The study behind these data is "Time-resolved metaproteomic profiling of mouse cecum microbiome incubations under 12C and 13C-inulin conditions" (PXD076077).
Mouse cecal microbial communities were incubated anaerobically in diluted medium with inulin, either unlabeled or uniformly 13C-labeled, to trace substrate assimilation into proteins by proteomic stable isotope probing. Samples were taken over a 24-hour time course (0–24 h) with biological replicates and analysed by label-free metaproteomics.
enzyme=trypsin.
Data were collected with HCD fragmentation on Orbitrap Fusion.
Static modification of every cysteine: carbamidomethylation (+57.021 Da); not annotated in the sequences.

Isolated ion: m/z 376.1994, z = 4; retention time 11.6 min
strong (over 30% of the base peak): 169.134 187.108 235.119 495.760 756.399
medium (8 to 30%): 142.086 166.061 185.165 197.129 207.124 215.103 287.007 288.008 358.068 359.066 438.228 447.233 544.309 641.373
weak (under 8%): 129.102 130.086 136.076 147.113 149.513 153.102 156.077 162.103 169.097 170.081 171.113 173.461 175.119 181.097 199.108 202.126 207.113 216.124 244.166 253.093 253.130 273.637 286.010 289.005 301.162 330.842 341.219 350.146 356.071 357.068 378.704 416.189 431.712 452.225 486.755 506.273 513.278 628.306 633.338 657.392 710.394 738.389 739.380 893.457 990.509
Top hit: DVTPVPHN[Deamidated]GSRPPK - 0.99
Elemental formula: C65H104N20O21
Error: +0.0 ppm
Intensity explained: 67%
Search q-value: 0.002
Residues the ladder does not order: D1-V2, T3-V5, G9-R11
Fragment assignments: 187.108 a2; 756.399 y7; 169.134 int. PV-CO; 495.760 y9(2+); 235.119 int. PH; 447.233 y8(2+); 641.373 y6; 215.103 b2; 197.129 int. PV; 207.124 int. PH-CO; 438.228 y8-H2O(2+); 147.113 y1; 244.166 y2; 129.102 y1-H2O; 738.389 y7-H2O; 171.113 y3(2+); 486.755 y9-H2O(2+); 341.219 y3; 350.146 int. PHN[Deamidated]; 416.189 int. N[Deamidated]GSR; 893.457 y8; 253.093 int. HN[Deamidated]; 739.380 y7-NH3; 199.108 int. TP; 330.842 y9(3+); 301.162 int. GSR; 378.704 y7(2+); 181.097 int. TP-H2O; 990.509 y9; 130.086 y1-NH3